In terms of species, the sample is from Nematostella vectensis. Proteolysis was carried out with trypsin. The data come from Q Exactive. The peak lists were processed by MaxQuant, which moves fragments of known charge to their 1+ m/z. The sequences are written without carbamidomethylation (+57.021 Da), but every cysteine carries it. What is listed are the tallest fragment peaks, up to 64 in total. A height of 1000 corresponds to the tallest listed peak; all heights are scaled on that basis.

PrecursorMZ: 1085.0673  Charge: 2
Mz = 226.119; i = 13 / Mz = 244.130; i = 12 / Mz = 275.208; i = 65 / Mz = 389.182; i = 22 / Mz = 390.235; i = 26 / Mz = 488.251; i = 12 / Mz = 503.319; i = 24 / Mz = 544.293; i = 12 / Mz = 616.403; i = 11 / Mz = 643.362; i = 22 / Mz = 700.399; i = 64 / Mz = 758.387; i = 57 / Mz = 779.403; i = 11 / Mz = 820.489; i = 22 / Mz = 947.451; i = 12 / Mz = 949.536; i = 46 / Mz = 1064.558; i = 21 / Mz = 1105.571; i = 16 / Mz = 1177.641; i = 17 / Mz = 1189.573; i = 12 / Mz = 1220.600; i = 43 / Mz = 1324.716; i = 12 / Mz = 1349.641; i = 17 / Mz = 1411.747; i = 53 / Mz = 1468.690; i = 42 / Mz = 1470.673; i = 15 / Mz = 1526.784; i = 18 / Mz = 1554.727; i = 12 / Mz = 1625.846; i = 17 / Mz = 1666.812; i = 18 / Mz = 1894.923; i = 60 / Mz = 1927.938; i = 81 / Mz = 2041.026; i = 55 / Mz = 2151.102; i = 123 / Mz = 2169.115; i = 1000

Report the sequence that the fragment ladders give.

The precursor at m/z 1085.0673 with charge 2+ has a neutral mass of 2168.120 Da.

y series, C-terminal end first, starting from the mass of water plus a proton (19.018):
y2 275.208: +256.190 = a mass that would fit K + K
y3 390.235: +115.027 = D
y4 503.319: +113.084 = L/I
y5 616.403: +113.084 = L/I
y7 820.489: +204.086 = a gap (could be F + G, in either order)
y8 949.536: +129.047 = E
y9 1064.558: +115.022 = D
y10 1177.641: +113.083 = L/I
y11 1324.716: +147.075 = F
y12 1411.747: +87.031 = S
y13 1526.784: +115.037 = D
y14 1625.846: +99.062 = V
y ion 1927.938: +302.092 = a gap, left open
y ion 2041.026: +113.088 = L/I
Taking the last y ion from MH+ leaves 128.10 = K

b series, N-terminal residue first, counted from a proton (1.007):
b ion 544.293: +543.286 = a gap, left open
b ion 643.362: +99.069 = V
b ion 758.387: +115.025 = D
b ion 1105.571: +347.184 = a gap, left open
b ion 1220.600: +115.029 = D
b ion 1349.641: +129.041 = E
b ion 1666.812: +317.171 = a gap, left open
b ion 1894.923: +228.111 = a gap (could be D + L/I, or E + V, or M + P, in either order)
Beyond the last b ion, up to the whole peptide (MH+, less water): 256.19 = a mass that would fit K + K

The steps fix KL<302.092>VDSFLDE<204.086>LLD<256.190>, where a mass stands for residues that they leave open. Read L as L or I.

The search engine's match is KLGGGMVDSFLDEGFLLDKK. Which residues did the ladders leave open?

GGGM accounts for the 302.092 gap (calc. 302.105).
GF accounts for the 204.086 gap (calc. 204.090).
KK accounts for the 256.190 gap (calc. 256.190).
Calculated mass 2168.119 Da; observed 2168.120 Da.

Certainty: 0.99
Peak annotations: 275.208 (y2); 390.235 (y3); 503.319 (y4); 544.293 (b6); 616.403 (y5); 643.362 (b7); 758.387 (b8); 820.489 (y7); 949.536 (y8); 1064.558 (y9); 1105.571 (b11); 1177.641 (y10); 1220.600 (b12); 1324.716 (y11); 1349.641 (b13); 1411.747 (y12); 1526.784 (y13); 1625.846 (y14); 1666.812 (b16); 1894.923 (b18); 1927.938 (y18); 2041.026 (y19); 2169.115 (prec)